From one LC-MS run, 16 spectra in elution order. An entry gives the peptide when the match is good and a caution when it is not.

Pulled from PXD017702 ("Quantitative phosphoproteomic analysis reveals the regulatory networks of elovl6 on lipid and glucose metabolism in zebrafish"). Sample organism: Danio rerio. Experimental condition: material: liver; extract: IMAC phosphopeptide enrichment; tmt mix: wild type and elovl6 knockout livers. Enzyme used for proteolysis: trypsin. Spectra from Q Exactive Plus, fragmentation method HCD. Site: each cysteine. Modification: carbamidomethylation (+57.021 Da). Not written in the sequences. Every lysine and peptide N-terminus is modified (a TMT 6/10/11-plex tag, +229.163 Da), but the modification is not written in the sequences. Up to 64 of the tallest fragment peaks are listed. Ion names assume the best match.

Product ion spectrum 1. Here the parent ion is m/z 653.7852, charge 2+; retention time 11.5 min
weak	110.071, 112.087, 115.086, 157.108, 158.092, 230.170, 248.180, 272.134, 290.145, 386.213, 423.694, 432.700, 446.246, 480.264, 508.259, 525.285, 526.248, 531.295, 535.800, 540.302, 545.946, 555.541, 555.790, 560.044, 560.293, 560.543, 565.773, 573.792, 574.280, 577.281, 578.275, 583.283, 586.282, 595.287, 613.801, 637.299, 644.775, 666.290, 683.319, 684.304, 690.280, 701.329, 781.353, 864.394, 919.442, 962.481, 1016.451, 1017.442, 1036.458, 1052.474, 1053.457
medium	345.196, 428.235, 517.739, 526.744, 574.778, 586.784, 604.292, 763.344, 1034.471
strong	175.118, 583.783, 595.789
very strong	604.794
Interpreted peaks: 175.118 y1 +R, 290.145 y2 +D, 446.246 y3 +R, 345.196 b1 +D, 508.259 b2 +Y, 157.108 y1-H2O, 158.092 y1-NH3, 272.134 y2-H2O, 428.235 y3-H2O, 701.329 y6-H3PO4, 864.394 y7-H3PO4, 432.700 y7-H3PO4++, 577.281 b3-H3PO4, 763.344 b5-H3PO4, 919.442 b6-H3PO4, 1034.471 b7-H3PO4, 517.739 b7-H3PO4++, 480.264 a2, 604.794 parent-H3PO4++, 644.775 parent-H2O++, 112.087 immonium R-NH3, 230.170 cleaved tag
ID: DYS[Phospho]ADRDR (0.99)
Calculated mass: 1305.5553 Da; Precursor error: +0.4 ppm; Bond coverage: 5 of 7; Source protein: Coiled-coil domain-containing protein 50 isoform 1 (ccdc50a, A0AB13A9X1); Location: 272-279

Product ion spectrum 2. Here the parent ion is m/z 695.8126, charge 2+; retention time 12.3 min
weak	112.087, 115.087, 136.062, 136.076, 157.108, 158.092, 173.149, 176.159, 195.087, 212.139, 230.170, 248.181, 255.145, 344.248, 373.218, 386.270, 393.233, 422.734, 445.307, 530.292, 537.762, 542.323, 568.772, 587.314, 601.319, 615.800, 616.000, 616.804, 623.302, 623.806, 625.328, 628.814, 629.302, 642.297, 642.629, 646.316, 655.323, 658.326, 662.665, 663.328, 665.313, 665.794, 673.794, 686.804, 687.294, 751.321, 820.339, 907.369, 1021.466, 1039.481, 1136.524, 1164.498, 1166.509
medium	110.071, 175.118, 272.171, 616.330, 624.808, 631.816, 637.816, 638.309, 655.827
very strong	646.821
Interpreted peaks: 175.118 y1 +R, 272.171 y2 +P, 373.218 y3 +T, 751.321 y6 +CMS, 386.270 b1 +R, 157.108 y1-H2O, 158.092 y1-NH3, 255.145 y2-NH3, 820.339 y7-H3PO4, 907.369 y8-H3PO4, 542.323 b3-H3PO4, 1021.466 b7-H3PO4, 445.307 a2, 646.821 parent-H3PO4++, 686.804 parent-H2O++, 687.294 parent-NH3++, 112.087 immonium R-NH3, 230.170 cleaved tag
ID: RSS[Phospho]CMSTPR (0.75); else RS[Phospho]SCMSTPR (0.20)
The fragments leave the site open.
Source protein: Trafficking kinesin-binding protein 1 isoform X1 (trak1a, A0A8M3B1F5); Location: 410-418

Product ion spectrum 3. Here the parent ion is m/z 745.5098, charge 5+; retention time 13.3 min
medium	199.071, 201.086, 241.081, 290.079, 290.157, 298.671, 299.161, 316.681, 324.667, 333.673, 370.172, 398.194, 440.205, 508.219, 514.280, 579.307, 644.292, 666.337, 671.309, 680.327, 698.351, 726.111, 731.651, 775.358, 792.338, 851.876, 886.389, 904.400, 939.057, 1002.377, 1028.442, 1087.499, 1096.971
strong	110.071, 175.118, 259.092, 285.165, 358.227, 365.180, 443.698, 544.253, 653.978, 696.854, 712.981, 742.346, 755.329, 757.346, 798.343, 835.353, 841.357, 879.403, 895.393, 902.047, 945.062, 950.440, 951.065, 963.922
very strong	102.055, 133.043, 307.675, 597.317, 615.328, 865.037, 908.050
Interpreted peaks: 175.118 y1 +R, 671.309 y5, 742.346 y6 +A, 879.403 y7 +H, 440.205 y7++, 950.440 y8 +A, 1087.499 y9 +H, 544.253 y9++, 644.292 y11++ +AE, 851.876 y15++, 895.393 y16++ +S, 963.922 y17++ +H, 1028.442 y18++ +E, 1096.971 y19++ +H, 731.651 y19+++, 755.329 y20+++ +A, 798.343 y21+++ +E, 841.357 y22+++ +E, 865.037 y23+++ +A, 908.050 y24+++ +E, 951.065 y25+++ +E, 358.227 b1 +Q, 1002.377 b6, 886.389 y16-H2O++, 514.280 b3-H3PO4, 615.328 b4-H3PO4, 775.358 b5-H3PO4, 904.400 b6-H3PO4, 201.086 int. EA, 241.081 int. EE-H2O, 259.092 int. EE, 290.079 int. CE, 102.055 immonium E, 110.071 immonium H, 133.043 immonium C(cam)
ID: QS[Phospho]STCEEAEEAHEHSGTEQAEHAHAEETHR (0.55); else QSS[Phospho]TCEEAEEAHEHSGTEQAEHAHAEETHR (0.40)
The fragments leave the site open.
Source protein: Protein NOXP20 isoform X1 (fam114a1, A0A8M3B814); Location: 145-174

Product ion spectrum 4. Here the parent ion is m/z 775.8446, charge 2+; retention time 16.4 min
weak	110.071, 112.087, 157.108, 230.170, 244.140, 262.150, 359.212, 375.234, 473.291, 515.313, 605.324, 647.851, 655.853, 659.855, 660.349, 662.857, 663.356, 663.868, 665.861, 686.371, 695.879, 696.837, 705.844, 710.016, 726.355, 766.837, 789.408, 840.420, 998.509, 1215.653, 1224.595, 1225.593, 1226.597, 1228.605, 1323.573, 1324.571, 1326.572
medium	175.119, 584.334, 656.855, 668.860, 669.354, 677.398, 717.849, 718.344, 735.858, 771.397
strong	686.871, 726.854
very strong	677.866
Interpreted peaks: 175.119 y1 +R, 262.150 y2 +S, 375.234 y3 +L, 605.324 y5 +TE, 359.212 b1 +E, 515.313 b2 +R, 157.108 y1-H2O, 244.140 y2-H2O, 771.397 y7-H3PO4, 584.334 b3-H3PO4, 726.854 parent-H3PO4++, 766.837 parent-H2O++, 112.087 immonium R-NH3, 230.170 cleaved tag
ID: ERS[Phospho]PS[Phospho]TELSR (0.95)
Calculated mass: 1549.6742 Da; Precursor error: +0.3 ppm; Bond coverage: 6 of 9; Source protein: LUC7 domain-containing protein (CH73-131E21.2, A3KMT0); Location: 382-391

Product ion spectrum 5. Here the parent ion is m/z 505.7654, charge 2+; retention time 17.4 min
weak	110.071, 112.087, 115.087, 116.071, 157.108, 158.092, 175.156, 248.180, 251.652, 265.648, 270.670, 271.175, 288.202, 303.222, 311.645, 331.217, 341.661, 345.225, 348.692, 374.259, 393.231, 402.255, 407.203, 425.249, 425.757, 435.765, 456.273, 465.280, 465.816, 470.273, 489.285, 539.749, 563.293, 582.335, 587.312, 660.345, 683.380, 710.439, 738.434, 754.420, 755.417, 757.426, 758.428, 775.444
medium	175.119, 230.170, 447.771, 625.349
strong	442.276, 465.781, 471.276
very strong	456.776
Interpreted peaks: 175.119 y1 +R, 288.202 y2 +L, 345.225 y3 +G, 442.276 y4 +P, 331.217 b1 +T, 402.255 b2 +A, 157.108 y1-H2O, 158.092 y1-NH3, 271.175 y2-NH3, 425.249 y4-NH3, 582.335 y6-H3PO4, 471.276 b3-H3PO4, 625.349 b5-H3PO4, 738.434 b6-H3PO4, 303.222 a1, 374.259 a2, 456.776 parent-H3PO4++, 112.087 immonium R-NH3, 230.170 cleaved tag
ID: TAS[Phospho]PGLR (0.99)
Calculated mass: 1009.5161 Da; Precursor error: +0.2 ppm; Bond coverage: 6 of 6; Source protein: Eukaryotic translation initiation factor 4 gamma 3 isoform X1 (eif4g3b, A0AC58IL91); Location: 421-427

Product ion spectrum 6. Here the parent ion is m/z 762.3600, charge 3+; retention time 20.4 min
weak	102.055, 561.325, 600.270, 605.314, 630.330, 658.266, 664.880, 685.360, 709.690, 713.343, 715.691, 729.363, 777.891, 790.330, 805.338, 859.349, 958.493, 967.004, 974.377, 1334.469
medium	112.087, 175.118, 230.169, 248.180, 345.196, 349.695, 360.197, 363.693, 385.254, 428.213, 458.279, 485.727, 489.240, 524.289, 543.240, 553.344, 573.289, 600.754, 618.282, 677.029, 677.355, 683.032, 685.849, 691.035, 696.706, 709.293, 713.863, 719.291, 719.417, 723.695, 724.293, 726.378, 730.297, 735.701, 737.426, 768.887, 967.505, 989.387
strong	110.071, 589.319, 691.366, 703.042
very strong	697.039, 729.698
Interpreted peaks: 175.118 y1 +R, 385.254 y3 +PL, 553.344 y5 +PA, 573.289 b8++, 719.417 y7-H3PO4, 713.863 y12-H3PO4++, 685.849 b10-H3PO4++, 729.698 parent-H3PO4+++, 112.087 immonium R-NH3, 230.169 cleaved tag
ID: SNSQDRLDRS[Phospho]PS[Phospho]PAPLR (0.80)

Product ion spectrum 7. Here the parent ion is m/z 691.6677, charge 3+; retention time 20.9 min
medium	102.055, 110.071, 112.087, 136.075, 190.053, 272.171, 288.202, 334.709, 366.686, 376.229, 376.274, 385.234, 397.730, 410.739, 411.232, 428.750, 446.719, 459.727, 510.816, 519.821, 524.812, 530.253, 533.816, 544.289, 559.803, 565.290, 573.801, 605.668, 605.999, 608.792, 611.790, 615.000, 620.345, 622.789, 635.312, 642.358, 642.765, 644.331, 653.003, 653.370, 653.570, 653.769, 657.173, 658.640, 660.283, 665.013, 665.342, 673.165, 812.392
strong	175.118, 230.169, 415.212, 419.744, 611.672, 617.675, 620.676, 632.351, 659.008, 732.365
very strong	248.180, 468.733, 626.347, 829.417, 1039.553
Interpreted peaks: 175.118 y1 +R, 635.312 y5, 732.365 y6 +P, 366.686 y6++, 829.417 y7 +P, 415.212 y7++, 1039.553 y9 +PL, 622.789 b8++, 812.392 y7-NH3, 334.709 b4-H3PO4++, 385.234 b5-H3PO4++, 468.733 b6-H3PO4++, 573.801 b8-H3PO4++, 659.008 parent-H3PO4+++, 102.055 immonium E, 112.087 immonium R-NH3, 136.075 immonium Y, 230.169 cleaved tag
ID: RRGS[Phospho]TS[Phospho]PLPPPAYER (0.95)
Calculated mass: 2071.9808 Da; Precursor error: +0.2 ppm; Bond coverage: 5 of 14; Source protein: [histone H3]-lysine(36) N-trimethyltransferase (setd2, F1QJI9); Location: 2209-2223

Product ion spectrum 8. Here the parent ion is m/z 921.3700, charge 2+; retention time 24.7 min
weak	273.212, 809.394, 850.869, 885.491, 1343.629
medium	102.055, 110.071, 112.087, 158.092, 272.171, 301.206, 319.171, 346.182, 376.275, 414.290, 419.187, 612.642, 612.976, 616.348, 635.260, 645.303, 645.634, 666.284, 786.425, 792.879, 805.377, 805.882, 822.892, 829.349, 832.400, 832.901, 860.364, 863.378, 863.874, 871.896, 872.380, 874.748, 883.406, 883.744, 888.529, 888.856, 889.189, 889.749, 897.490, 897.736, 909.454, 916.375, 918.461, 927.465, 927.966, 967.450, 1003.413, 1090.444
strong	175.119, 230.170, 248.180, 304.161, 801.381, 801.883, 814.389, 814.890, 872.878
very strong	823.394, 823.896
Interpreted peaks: 175.119 y1 +R, 304.161 y2 +E, 419.187 y3 +D, 635.260 y5 +SE, 301.206 b1 +A, 414.290 b2 +L, 616.348 b4 +SD, 158.092 y1-NH3, 860.364 y8-H3PO4, 885.491 b7-H3PO4, 273.212 a1, 872.380 parent-H3PO4++, 102.055 immonium E, 112.087 immonium R-NH3, 230.170 cleaved tag, 872.878 parent-H3PO4++ M+1
ID: ALSDTS[Phospho]VGS[Phospho]SEDER (0.55); else ALSDT[Phospho]SVGS[Phospho]SEDER (0.35)
The fragments leave the site open.
Source protein: non-specific serine/threonine protein kinase (slka, F1Q5H3); Location: 340-353

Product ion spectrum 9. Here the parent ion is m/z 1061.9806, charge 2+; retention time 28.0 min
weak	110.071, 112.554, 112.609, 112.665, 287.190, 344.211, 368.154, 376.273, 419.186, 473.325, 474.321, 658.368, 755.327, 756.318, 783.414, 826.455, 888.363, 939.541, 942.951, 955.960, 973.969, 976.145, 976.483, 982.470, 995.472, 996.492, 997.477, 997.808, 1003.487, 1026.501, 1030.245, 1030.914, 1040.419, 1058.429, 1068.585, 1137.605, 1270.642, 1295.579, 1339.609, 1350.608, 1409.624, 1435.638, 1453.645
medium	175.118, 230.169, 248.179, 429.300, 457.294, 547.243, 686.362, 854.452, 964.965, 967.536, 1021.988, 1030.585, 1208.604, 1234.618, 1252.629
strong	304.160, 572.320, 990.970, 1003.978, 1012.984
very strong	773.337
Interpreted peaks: 175.118 y1 +R, 304.160 y2 +E, 419.186 y3 +D, 547.243 y4 +Q, 773.337 y6 +PE, 888.363 y7 +D, 287.190 b1 +G, 344.211 b2 +G, 457.294 b3 +I, 572.320 b4 +D, 686.362 b5 +N, 783.414 b6 +P, 854.452 b7 +A, 967.536 b8 +I, 1068.585 b9 +T, 1350.608 b11 +S[Phospho]D, 755.327 y6-H2O, 756.318 y6-NH3, 1058.429 y9-H3PO4, 1339.609 y12-H3PO4, 1453.645 y13-H3PO4, 1137.605 b10-H3PO4, 1252.629 b11-H3PO4, 429.300 a3, 658.368 a5, 826.455 a7, 939.541 a8, 1012.984 parent-H3PO4++, 230.169 cleaved tag
ID: GGIDNPAITS[Phospho]DPEQDER (0.98)
Calculated mass: 2121.9419 Da; Precursor error: +2.3 ppm; Bond coverage: 15 of 16; Source protein: Rho GTPase-activating protein 5 (arhgap5, F1R372); Location: 1209-1225

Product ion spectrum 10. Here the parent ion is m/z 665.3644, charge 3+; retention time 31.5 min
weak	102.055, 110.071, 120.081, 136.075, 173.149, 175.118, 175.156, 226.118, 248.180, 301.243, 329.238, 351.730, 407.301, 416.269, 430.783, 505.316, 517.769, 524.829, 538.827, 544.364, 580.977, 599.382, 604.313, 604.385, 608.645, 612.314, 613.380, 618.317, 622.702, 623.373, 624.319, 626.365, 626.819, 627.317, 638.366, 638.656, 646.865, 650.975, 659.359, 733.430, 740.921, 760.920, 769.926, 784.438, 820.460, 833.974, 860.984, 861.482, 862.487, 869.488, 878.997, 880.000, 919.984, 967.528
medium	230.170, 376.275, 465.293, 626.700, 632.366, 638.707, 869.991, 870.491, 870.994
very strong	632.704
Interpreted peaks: 376.275 y1 +K, 505.316 y2 +E, 604.385 y3 +V, 733.430 y4 +E, 820.460 y5 +S, 967.528 y6 +F, 329.238 b1 +V, 416.269 b2 +S, 430.783 b4++ +SK, 740.921 y9-H3PO4++, 784.438 y10-H3PO4++, 465.293 b5-H3PO4++, 538.827 b6-H3PO4++, 646.865 b8-H3PO4++, 760.920 b10-H3PO4++, 301.243 a1, 632.704 parent-H3PO4+++, 659.359 parent-H2O+++, 102.055 immonium E, 120.081 immonium F, 230.170 cleaved tag
ID: VSSKS[Phospho]FSEVEK (0.90); else VSS[Phospho]KSFSEVEK (0.05)
The fragments leave the site open.
Calculated mass: 1993.0742 Da; Precursor error: -1.4 ppm; Bond coverage: 9 of 10; Source protein: ADP-ribosylation factor GTPase-activating protein 2 (arfgap2, A0A8M2B5S0); Location: 261-271

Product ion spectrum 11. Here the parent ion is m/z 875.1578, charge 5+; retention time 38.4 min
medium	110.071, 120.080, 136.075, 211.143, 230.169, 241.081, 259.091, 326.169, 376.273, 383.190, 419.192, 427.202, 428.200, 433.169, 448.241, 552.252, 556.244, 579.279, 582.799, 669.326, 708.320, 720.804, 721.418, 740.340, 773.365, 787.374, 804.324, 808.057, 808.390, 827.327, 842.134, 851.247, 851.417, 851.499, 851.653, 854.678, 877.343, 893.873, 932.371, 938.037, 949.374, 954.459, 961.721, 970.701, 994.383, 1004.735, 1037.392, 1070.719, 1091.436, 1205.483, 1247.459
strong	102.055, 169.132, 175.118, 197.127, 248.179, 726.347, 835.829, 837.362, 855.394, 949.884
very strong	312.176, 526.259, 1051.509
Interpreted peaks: 175.118 y1 +R, 312.176 y2 +H, 427.202 y3 +D, 556.244 y4 +E, 669.326 y5 +I, 726.347 y6 +G, 855.394 y7 +E, 428.200 y7++, 954.459 y8 +V, 1051.509 y9 +P, 526.259 y9++, 582.799 y10++ +L, 448.241 b2 +AM[Oxidation], 579.279 b3 +M, 708.320 b4 +E, 837.362 b5 +E, 893.873 b13++, 1091.436 b16++ +HEE, 1205.483 b18++ +NN, 419.192 y7-H2O++, 773.365 b5-CH4SO, 169.132 int. PV-CO, 197.127 int. PV, 211.143 int. PL, 241.081 int. EE-H2O, 259.091 int. EE, 326.169 int. PVE, 383.190 int. PVEG, 102.055 immonium E, 110.071 immonium H, 136.075 immonium Y, 230.169 cleaved tag
ID: AM[Oxidation]MEEPLENDHEDHEENNS[Phospho]TYS[Phospho]AELPVEGIEDHR (0.30); else AM[Oxidation]MEEPLENDHEDHEENNS[Phospho]T[Phospho]YSAELPVEGIEDHR (0.20); else AM[Oxidation]MEEPLENDHEDHEENNST[Phospho]YS[Phospho]AELPVEGIEDHR (0.15); else AM[Oxidation]MEEPLENDHEDHEENNSTY[Phospho]S[Phospho]AELPVEGIEDHR (0.15)
The fragments leave the site open.

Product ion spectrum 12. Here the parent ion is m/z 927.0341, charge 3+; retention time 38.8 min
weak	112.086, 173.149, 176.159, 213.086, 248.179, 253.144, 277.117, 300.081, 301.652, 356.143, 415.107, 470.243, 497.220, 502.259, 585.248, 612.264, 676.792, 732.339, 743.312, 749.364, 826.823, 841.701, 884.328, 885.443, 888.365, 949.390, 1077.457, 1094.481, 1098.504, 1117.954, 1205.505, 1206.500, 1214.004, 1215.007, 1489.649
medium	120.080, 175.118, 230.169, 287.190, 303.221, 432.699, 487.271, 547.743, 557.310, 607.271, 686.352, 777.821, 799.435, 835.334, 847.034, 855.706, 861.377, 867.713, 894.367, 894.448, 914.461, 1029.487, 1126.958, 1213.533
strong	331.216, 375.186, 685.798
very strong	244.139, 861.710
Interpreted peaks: 175.118 y1 +R, 585.248 y4 +S[Phospho]RS, 331.216 b1 +T, 557.310 b3 +PE, 686.352 b4 +E, 799.435 b5 +L, 914.461 b6 +D, 1029.487 b7 +D, 244.139 y2-H2O, 487.271 y4-H3PO4, 301.652 y5-H3PO4++, 749.364 y6-H3PO4, 375.186 y6-H3PO4++, 432.699 y7-H3PO4++, 497.220 y8-H3PO4++, 1094.481 y9-H3PO4, 547.743 y9-H3PO4++, 612.264 y10-H3PO4++, 685.798 y11-H3PO4++, 743.312 y12-H3PO4++, 884.328 y14-H3PO4++, 1098.504 b8-H3PO4, 1213.533 b9-H3PO4, 1489.649 b11-H3PO4, 303.221 a1, 894.367 parent-H3PO4+++, 277.117 int. FE, 356.143 int. PEE, 112.086 immonium R-NH3, 120.080 immonium F, 230.169 cleaved tag
ID: TPEELDDS[Phospho]DFETEDFDS[Phospho]RSR (0.75); else TPEELDDS[Phospho]DFETEDFDSRS[Phospho]R (0.25)
The fragments leave the site open.
Source protein: Catenin alpha-1 (ctnna1, Q9PVF8); Location: 634-653

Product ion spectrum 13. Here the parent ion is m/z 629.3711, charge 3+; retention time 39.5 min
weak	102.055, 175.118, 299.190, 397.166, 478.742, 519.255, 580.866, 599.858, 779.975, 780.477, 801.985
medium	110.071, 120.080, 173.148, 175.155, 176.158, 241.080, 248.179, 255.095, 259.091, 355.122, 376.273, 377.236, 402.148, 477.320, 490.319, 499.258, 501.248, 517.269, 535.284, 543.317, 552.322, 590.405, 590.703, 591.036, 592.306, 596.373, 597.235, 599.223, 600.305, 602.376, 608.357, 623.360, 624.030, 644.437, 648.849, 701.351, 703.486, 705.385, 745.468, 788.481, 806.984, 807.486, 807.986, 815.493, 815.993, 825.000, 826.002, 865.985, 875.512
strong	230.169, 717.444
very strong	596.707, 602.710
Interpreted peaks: 376.273 y1 +K, 477.320 y2 +T, 590.405 y3 +L, 703.486 y4 +L, 644.437 y7++ +KLN, 745.468 y9++ +SD, 397.166 b1 +S[Phospho], 599.223 b3 +SD, 478.742 b4++ +K, 535.284 b5++ +L, 592.306 b6++ +N, 648.849 b7++ +L, 705.385 b8++ +L, 501.248 b3-H3PO4, 543.317 b6-H3PO4++, 599.858 b7-H3PO4++, 596.707 parent-H3PO4+++, 623.360 parent-H2O+++, 230.169 cleaved tag
ID: S[Phospho]SDKLNLLTK (0.98)
Calculated mass: 1885.0894 Da; Precursor error: +1.1 ppm; Bond coverage: 8 of 9; Source protein: WD repeat-containing protein 20 (wdr20a, E7FA76); Location: 506-515

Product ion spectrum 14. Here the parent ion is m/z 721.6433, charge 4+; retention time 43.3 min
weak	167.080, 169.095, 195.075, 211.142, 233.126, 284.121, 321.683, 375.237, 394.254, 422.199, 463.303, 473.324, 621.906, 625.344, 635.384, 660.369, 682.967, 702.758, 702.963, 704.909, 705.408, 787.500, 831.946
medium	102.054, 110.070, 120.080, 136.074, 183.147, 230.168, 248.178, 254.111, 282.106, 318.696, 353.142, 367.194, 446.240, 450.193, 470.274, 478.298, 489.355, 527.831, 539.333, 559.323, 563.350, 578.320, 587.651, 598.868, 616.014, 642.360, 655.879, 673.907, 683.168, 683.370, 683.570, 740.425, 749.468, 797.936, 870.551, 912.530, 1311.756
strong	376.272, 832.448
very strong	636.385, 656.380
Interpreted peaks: 376.272 y1 +K, 539.333 y2 +Y, 636.385 y3 +P, 318.696 y3++, 749.468 y4 +L, 375.237 y4++, 912.530 y5 +Y, 787.500 b3 +KAE, 394.254 b3++, 478.298 b5++ +PA, 527.831 b6++ +V, 563.350 b7++ +A, 598.868 b8++ +A, 1311.756 b9 +D, 656.380 b9++, 704.909 b10++ +P, 740.425 b11++ +A, 797.936 b12++ +D, 832.448 b13-H3PO4++, 169.095 int. PA, 183.147 int. PL-CO, 211.142 int. PL, 284.121 int. ADP, 102.054 immonium E, 136.074 immonium Y, 230.168 cleaved tag, 705.408 b10++ M+1
ID: KAEPAVAADPADS[Phospho]PLYLPYK (0.99)
Calculated mass: 2882.5439 Da; Precursor error: +0.1 ppm; Bond coverage: 14 of 19; Source protein: Ribosome-binding protein 1a (rrbp1a, B8A4D7); Location: 491-510

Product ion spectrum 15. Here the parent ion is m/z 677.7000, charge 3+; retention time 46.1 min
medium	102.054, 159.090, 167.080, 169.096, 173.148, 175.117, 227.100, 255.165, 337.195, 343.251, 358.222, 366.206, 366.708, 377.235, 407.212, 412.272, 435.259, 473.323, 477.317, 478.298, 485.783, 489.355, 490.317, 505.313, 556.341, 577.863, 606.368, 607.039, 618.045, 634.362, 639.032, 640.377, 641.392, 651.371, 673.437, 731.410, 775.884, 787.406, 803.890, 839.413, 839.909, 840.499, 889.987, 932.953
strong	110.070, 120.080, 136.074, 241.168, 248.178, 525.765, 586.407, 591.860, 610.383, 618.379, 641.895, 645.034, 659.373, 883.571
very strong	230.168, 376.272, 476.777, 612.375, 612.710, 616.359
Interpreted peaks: 376.272 y1 +K, 489.355 y2 +I, 586.407 y3 +P, 673.437 y4 +S, 883.571 y6 +PL, 659.373 y9++ +PRT[Phospho], 377.235 b1 +F, 490.317 b2 +L, 610.383 y9-H3PO4++, 616.359 b4-H3PO4, 435.259 b6-H3PO4++, 525.765 b7-H3PO4++, 645.034 parent-H3PO4+++, 120.080 immonium F, 230.168 cleaved tag
ID: FLGS[Phospho]PRT[Phospho]PLSPIK (0.99)
Calculated mass: 2030.0773 Da; Precursor error: +0.4 ppm; Bond coverage: 8 of 12; Source protein: Ribosomal protein S6 kinase (rps6kb1b, Q802Y7); Location: 412-424

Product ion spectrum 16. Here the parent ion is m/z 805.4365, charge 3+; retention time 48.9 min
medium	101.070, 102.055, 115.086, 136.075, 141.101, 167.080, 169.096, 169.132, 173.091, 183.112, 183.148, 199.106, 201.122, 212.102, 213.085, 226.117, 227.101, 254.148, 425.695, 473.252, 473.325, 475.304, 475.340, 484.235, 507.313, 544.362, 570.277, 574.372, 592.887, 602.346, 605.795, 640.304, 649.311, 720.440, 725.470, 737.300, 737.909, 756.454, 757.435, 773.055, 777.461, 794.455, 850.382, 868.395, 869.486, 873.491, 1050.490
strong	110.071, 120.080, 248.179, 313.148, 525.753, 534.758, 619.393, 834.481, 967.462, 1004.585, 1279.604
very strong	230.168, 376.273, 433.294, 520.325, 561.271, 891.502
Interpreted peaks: 376.273 y1 +K, 433.294 y2 +G, 520.325 y3 +S, 619.393 y4 +V, 720.440 y5 +T, 777.461 y6 +G, 834.481 y7 +G, 891.502 y8 +G, 1004.585 y9 +I, 868.395 b6, 967.462 b7 +V, 873.491 y8-H2O, 473.252 b3-H3PO4, 737.300 b5-H2O, 850.382 b6-H2O, 869.486 b7-H3PO4, 1050.490 b8-H2O, 1279.604 b11-H2O, 173.091 int. TA, 183.112 int. SL-H2O, 201.122 int. SL, 230.168 cleaved tag
ID: SSS[Phospho]PSLVTAASLIGGGTVSGK (0.75); else SS[Phospho]SPSLVTAASLIGGGTVSGK (0.20)
The fragments leave the site open.
Source protein: YEATS domain-containing protein 2 (yeats2, F1QAV3); Location: 973-993